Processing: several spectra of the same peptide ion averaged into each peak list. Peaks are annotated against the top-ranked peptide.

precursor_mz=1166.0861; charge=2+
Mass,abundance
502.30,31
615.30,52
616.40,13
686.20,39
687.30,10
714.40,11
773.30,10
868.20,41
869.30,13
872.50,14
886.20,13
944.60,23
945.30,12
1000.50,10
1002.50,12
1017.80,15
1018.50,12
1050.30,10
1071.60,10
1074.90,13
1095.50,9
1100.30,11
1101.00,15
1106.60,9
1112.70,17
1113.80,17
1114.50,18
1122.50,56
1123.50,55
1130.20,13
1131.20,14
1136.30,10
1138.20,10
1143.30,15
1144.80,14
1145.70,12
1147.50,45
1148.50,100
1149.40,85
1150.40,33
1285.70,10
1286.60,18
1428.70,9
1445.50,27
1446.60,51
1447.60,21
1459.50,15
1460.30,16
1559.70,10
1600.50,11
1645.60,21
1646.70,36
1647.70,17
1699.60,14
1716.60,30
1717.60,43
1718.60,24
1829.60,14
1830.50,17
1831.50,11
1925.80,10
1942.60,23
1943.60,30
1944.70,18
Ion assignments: y5 (615.30); b9-H2O (868.20); b7 (686.20); y4 (502.30); b19 or y18 (1716.60); b21 isotope (1943.60); y15 (1445.50); b21 (1942.60); y17 (1645.60); y12 (1114.50); b16 isotope (1460.30); b11-NH3 (1143.30); b16 (1459.50); b20 or y19 (1829.60); b19-NH3 or y18-NH3 (1699.60); y8 (872.50); y5 isotope (616.40); b9 (886.20); y6 (714.40); b18-NH3 (1600.50); b7 isotope (687.30); b21-NH3 (1925.80); y10 (1000.50); b8 (773.30); y14 (1285.70)
Candidates, best first:
1) Q[-17.0265]GEFGLASIC[+57.0215]NGGGGASAVLIEKL, confident, 99%
Mods: cyclisation to pyroglutamate on Q1 and carbamidomethylation on C10; Explained intensity: 35%; Bonds covered: 11 of 23; Protein: Acetyl-CoA acetyltransferase, mitochondrial (Acat1, P17764); Protein's organism: Rattus norvegicus; Order taken from the database: Q1-A7, N11-G12, G15-A16, S17-A18, E22-L24

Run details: The sample was obtained from Rattus norvegicus. The experiment used CID for fragmentation. The fragment scans are low resolution (about ±0.5 m/z).